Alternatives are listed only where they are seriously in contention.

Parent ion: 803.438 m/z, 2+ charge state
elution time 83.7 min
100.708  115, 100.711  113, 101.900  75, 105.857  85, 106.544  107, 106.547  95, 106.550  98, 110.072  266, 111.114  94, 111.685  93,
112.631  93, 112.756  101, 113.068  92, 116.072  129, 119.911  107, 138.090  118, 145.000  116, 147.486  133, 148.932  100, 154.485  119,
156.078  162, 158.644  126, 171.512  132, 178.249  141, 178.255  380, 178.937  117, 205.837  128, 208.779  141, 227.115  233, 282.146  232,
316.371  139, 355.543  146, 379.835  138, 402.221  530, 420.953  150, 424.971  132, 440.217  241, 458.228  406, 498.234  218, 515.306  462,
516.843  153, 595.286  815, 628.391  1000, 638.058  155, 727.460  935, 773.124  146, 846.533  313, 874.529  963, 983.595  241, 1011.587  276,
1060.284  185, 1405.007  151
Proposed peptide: [+229.1629]-GDIIVFHPPSSAH
Assignment confidence: 0.99
Modifications: a TMT 6/10/11-plex tag on the N-terminus
Cleavages seen: 9 of 12
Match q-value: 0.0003
Taxon: Desulfitobacterium hafniense
Neutral mass: 1604.861 Da
Interpreted peaks:
100.708  115 "?", 100.711  113 "?", 101.900  75 "?", 105.857  85 "?", 106.544  107 "?", 106.547  95 "?", 106.550  98 "?", 110.072  266 "imm. H", 111.114  94 "?", 111.685  93 "?",
112.631  93 "?", 112.756  101 "?", 113.068  92 "?", 116.072  129 "?", 119.911  107 "?", 138.090  118 "?", 145.000  116 "?", 147.486  133 "?", 148.932  100 "?", 154.485  119 "?",
156.078  162 "y1", 158.644  126 "?", 171.512  132 "?", 178.249  141 "?", 178.255  380 "?", 178.937  117 "?", 205.837  128 "?", 208.779  141 "?", 227.115  233 "y2", 282.146  232 "int PPS",
316.371  139 "?", 355.543  146 "?", 379.835  138 "?", 402.221  530 "b2", 420.953  150 "?", 424.971  132 "?", 440.217  241 "int PPSSA", 458.228  406 "?", 498.234  218 "y5", 515.306  462 "b3",
516.843  153 "?", 595.286  815 "y6", 628.391  1000 "b4", 638.058  155 "?", 727.460  935 "b5", 773.124  146 "?", 846.533  313 "a6", 874.529  963 "b6", 983.595  241 "a7", 1011.587  276 "b7",
1060.284  185 "?", 1405.007  151 "?"

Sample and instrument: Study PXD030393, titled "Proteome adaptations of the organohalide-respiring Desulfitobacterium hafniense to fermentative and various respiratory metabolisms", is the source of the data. Species sampled: Desulfitobacterium hafniense DCB-2. The sample: strain: DCB-2; material: cells; extract: OFF-Gel peptide fraction; fraction: 08. Digestion enzyme: trypsin. Acquired on Orbitrap Fusion Lumos with HCD.